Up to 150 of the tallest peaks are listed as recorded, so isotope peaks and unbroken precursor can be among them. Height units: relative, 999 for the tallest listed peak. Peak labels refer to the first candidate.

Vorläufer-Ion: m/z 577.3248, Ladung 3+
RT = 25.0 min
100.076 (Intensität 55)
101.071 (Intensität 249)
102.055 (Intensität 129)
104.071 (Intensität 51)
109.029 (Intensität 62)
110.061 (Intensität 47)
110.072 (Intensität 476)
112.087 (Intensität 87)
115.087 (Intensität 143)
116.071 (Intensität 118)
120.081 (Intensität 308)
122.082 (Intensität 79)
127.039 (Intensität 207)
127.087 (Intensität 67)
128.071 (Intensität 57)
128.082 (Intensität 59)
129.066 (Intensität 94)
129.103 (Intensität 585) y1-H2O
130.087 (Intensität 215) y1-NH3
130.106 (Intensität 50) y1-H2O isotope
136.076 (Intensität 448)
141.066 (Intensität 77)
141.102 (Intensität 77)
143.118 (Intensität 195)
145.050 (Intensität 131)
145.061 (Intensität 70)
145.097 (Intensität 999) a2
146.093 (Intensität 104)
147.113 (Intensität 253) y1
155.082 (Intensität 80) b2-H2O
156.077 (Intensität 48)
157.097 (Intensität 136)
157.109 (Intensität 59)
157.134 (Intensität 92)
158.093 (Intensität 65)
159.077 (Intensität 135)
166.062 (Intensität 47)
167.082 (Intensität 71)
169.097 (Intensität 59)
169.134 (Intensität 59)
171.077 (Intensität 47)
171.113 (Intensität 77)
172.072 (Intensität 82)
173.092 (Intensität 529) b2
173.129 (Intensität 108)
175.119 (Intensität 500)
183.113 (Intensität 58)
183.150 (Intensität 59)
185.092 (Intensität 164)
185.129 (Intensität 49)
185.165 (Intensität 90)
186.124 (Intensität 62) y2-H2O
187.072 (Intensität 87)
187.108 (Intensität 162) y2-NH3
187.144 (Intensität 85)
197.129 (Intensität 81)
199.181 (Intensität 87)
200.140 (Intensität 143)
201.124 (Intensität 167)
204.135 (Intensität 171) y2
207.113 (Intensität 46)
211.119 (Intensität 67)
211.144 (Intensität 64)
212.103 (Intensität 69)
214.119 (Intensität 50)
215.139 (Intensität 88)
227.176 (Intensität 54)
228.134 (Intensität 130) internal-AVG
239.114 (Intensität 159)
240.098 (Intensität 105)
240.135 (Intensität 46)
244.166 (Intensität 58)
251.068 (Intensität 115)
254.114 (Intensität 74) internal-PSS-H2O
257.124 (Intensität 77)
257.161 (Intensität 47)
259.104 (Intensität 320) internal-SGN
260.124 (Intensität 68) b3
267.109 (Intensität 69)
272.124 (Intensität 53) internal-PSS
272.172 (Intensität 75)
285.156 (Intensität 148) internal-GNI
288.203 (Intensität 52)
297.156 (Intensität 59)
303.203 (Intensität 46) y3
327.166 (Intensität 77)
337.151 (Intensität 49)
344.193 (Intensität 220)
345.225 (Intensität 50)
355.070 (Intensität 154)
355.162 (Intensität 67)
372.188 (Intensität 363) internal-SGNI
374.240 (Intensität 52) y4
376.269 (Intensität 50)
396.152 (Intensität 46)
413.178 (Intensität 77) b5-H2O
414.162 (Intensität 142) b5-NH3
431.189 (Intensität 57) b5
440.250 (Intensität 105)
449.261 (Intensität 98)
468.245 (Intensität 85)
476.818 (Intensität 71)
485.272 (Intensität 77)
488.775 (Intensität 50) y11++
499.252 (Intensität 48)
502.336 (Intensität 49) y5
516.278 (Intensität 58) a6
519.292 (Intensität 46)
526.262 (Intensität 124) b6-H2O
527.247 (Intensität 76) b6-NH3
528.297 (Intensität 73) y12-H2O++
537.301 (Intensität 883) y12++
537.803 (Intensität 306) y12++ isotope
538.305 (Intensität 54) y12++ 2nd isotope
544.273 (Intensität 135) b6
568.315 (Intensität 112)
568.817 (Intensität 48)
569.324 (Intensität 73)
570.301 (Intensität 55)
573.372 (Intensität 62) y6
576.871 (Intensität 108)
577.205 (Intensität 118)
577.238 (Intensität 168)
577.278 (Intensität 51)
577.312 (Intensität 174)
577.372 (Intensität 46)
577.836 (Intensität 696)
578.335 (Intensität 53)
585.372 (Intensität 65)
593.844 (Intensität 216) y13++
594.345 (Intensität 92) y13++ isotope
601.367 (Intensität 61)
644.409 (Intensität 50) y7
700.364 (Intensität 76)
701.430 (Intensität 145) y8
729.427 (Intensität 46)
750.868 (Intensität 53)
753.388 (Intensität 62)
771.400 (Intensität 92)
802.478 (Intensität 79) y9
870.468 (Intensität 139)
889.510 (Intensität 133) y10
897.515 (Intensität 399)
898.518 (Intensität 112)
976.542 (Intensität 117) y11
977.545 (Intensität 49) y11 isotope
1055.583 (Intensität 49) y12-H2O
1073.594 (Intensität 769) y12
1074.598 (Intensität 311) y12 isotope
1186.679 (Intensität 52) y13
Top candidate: TASGNIIPSSTGAAKAVGK
Assignment confidence: very high, 99%
Lower-ranked matches: none close
Modified residues: none
Error: +9.0 ppm
Cleavages seen: 16 of 18
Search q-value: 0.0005
Neutral mass: 1728.953 Da
Order taken from the database: T1-A2, G4-N5

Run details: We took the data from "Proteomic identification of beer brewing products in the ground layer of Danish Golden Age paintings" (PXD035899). The digestion used trypsin. How were the spectra acquired? On Q Exactive HF, using HCD.